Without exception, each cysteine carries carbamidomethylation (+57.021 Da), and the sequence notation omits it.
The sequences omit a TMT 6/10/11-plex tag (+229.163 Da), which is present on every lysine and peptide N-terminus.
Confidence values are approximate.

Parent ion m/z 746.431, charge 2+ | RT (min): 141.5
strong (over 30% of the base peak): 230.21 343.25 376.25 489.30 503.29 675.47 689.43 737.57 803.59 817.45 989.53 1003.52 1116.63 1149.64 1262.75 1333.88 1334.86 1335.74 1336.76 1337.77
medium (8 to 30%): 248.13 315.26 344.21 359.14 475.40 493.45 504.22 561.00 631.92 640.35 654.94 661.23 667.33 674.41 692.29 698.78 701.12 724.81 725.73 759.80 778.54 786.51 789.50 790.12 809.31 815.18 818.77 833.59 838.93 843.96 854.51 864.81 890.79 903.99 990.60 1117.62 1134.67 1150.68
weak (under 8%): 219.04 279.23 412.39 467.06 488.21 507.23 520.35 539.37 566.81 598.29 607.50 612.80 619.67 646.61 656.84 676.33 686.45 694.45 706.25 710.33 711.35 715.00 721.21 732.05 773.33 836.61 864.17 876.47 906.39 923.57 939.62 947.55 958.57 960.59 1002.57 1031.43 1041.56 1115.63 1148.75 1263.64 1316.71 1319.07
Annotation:
315.26 a1
343.25 b1
376.25 y1
475.40 a2
489.30 y2
503.29 b2
504.22 b2 iso1
675.47 y3
676.33 y3 iso1
689.43 b3
737.57 precursor-H2O^2
786.51 y4-NH3
803.59 y4
817.45 b4
989.53 y5
990.60 y5 iso1
1003.52 b5
1116.63 b6
1117.62 b6 iso1
1149.64 y6
1150.68 y6 iso1
Proposed peptide: ICWQWLK (prob. 99%)
Modifications: only the fixed ones | Molecular formula: C66[13C]8H112N14[15N]2O14S | Calculated mass: 1490.8474 Da | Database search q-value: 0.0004 | Protein: 2'-5'-oligoadenylate synthase 2 (OAS2, P29728) | Protein positions: 306-312 | Organism: Homo sapiens | Observed mass: 1490.847 Da | Residues the ladder does not order: none

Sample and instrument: The sample was taken from Homo sapiens. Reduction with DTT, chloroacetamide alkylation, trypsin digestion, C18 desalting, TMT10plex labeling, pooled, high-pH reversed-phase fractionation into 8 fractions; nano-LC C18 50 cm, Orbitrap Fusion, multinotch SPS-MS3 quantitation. Proteins were subjected to digestion with trypsin. The instrument in this experiment was Orbitrap Fusion; ions were fragmented by CID. Fragments were measured at unit resolution, so match them within 0.5 m/z.